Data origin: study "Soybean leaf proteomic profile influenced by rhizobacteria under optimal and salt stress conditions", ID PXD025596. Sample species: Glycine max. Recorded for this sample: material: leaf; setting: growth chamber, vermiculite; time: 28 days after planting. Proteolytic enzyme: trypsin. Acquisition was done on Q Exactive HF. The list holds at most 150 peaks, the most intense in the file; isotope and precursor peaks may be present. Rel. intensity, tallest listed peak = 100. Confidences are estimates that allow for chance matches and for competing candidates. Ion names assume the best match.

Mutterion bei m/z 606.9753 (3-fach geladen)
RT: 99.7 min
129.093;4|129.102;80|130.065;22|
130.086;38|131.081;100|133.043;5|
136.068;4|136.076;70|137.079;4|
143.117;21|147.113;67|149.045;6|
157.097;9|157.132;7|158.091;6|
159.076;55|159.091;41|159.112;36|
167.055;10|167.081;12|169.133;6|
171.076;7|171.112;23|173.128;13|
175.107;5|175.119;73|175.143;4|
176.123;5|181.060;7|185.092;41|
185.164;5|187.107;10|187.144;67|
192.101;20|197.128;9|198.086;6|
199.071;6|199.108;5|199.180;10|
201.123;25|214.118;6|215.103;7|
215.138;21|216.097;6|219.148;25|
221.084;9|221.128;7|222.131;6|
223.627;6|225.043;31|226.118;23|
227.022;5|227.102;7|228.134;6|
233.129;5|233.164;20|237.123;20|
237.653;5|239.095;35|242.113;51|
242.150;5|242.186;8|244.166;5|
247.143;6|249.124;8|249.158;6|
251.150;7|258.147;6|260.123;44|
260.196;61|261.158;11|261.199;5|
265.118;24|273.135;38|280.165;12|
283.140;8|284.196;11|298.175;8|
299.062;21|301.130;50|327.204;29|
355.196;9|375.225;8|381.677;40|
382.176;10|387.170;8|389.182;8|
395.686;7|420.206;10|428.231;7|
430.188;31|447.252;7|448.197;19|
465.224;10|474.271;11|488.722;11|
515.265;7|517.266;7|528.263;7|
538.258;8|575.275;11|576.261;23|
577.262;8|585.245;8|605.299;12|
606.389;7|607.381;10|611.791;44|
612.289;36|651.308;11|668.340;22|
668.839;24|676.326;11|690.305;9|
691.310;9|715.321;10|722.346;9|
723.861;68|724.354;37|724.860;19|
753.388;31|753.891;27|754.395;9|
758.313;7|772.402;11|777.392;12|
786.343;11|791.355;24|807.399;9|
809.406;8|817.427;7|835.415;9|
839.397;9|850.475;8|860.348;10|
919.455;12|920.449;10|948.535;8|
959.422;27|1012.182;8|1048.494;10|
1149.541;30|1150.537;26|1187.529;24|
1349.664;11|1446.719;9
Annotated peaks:
147.11	y1
260.20	y2
375.23	y3
676.33	y5
791.36	y6
919.46	y7
1048.49	y8
1149.54	y9
575.28	y9++
1349.66	y11
1446.72	y12
723.86	y12++
159.08	b2
260.12	b3
129.10	y1-H2O
130.09	y1-NH3
242.19	y2-H2O
387.17	y6-H2O++
242.11	b3-H2O
355.20	b4-H2O
131.08	a2
280.17	internal LPS-H2O
298.18	internal LPS
528.26	internal PSITE
159.09	imm W
261.20	y2 13C
1150.54	y9 13C
Candidate: SATLPSITEKDWDDIK
Certainty: confident
Not ruled out: none in contention
Mods: none
Elemental formula: C80H127N19O29
Calculated mass: 1817.9047 Da
Cleavages seen: 12 of 15
Precursor neutral mass: 1817.904 Da